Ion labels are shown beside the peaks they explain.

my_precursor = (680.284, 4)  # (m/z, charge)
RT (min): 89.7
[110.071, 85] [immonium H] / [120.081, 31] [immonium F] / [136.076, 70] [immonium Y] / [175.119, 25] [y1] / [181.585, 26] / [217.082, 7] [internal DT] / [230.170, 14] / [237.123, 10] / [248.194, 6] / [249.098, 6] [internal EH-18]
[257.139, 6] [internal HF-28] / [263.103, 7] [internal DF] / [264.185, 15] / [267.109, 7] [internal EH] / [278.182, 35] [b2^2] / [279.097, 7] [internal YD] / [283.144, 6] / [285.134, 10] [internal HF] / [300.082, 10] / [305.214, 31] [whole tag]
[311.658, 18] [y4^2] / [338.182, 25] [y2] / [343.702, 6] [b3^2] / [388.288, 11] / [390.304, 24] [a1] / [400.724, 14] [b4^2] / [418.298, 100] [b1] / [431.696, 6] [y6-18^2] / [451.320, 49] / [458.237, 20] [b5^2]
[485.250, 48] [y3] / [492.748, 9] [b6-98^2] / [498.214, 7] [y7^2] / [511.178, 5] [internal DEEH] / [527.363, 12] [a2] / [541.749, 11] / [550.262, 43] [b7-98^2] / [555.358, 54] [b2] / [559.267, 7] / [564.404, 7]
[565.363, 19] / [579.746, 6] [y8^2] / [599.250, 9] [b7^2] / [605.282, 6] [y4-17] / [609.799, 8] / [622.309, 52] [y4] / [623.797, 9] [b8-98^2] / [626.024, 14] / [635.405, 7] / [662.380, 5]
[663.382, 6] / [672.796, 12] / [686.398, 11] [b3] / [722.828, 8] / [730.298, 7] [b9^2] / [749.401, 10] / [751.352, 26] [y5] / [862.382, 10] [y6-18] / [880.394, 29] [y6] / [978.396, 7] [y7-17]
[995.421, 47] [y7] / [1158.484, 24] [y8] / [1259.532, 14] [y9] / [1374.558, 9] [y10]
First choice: (+304.21)-LHMNDS(+79.97)DFDTYDEEHFYR, near certain, 99%
Modifications: a TMTpro tag on the N-terminus and phosphorylation on S6
Chemical formula: C110[13C]7H162N27[15N]2O42PS
Cleavages seen: 16 of 17
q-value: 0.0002
Source protein: Tripartite motif protein, putative (PF3D7_1307900, Q8IEN6)
Residues: 406-423
Species: Plasmodium falciparum
Observed mass: 2717.107 Da
Stretches of unproven order: S6-D7

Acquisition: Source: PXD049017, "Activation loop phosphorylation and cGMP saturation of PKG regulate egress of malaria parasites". The biological material was derived from Plasmodium falciparum 3D7. The study examines how stimulation loop phosphorylation (T695) and cGMP binding regulate the Plasmodium falciparum cGMP-dependent protein kinase PKG during egress. Schizonts from a PKG-GFP control line and rapamycin-treated T695A and T695E mutant lines were synchronised with compound 2, released for 15 minutes, and profiled by TMTpro 18-plex phosphoproteomics. All conditions are mixed in each run. Saponin-lysed schizonts, urea extraction, LysC/trypsin digestion, TMTpro 18-plex labelling, SMOAC (TiO2 and Fe-NTA) phosphopeptide enrichment, high-pH reversed-phase fractionation; nanoLC on 50 cm EASY-Spray column, Orbitrap DDA with HCD MS2 and SPS MS3. Recorded for this sample: strain: 3D7; material: schizonts; treatment: compound 2 for 2 h then washout for 15 min; extract: phosphopeptides (SMOAC TiO2 and Fe-NTA), high pH reversed-phase fraction; tmt mix: PKG-GFP control, pkg T695A and pkg T695E lines (rapamycin treated), 3 biological x 2 technical replicates; fraction: 4. Digestion of the proteins employed trypsin. Fragmentation was carried out by HCD, with Orbitrap Eclipse as the instrument.